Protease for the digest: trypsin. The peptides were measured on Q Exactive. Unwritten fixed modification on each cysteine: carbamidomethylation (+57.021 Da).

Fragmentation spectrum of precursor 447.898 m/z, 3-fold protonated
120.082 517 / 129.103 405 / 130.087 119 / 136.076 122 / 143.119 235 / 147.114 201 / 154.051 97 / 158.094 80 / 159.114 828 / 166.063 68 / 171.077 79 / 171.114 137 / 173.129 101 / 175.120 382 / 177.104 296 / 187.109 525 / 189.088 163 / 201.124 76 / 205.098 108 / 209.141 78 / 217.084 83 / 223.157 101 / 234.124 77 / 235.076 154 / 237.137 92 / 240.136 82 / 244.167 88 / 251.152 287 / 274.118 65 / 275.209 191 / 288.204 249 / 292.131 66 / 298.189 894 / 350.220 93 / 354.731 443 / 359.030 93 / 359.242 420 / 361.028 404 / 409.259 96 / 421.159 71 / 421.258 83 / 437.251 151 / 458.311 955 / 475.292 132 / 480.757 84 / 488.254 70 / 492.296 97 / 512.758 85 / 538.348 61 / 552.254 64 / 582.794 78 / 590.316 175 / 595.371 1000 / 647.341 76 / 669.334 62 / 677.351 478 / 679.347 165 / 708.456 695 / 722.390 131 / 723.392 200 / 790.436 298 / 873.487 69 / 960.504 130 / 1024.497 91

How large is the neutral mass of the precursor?
1340.672 Da; that is (m/z − 1.00728) times 3.

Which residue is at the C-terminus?
Lysine (K).

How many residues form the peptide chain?
Number of residues: 12.

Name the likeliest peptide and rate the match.
IGFSM(ox)ISDAEKK
Assignment confidence: almost certain

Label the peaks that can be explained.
{"immonium F": 120.082, "y_1-H2O": 129.103, "y_1-NH3": 130.087, "a_2": 143.119, "y_1": 147.114, "b_2": 171.114, "y_2": 275.209, "y_4": 475.292, "y_9-CH4SO^2": 480.757, "b_5-CH4SO": 488.254, "y_9^2": 512.758, "b_5": 552.254, "y_5": 590.316, "y_6": 677.351, "y_7": 790.436, "y_9-CH4SO": 960.504, "y_9": 1024.497}

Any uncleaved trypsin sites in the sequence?
1 altogether: after K11.

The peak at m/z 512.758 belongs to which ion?
m/z 512.758 is labelled y_9^2, which refers to the last 9 residues (SMISDAEKK), charge 2+.

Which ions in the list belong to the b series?
b2 and b5.

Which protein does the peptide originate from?
Cysteine synthase 1 (OASA1, P47998), residues 49 to 60; number of other genes with the same peptide: 3.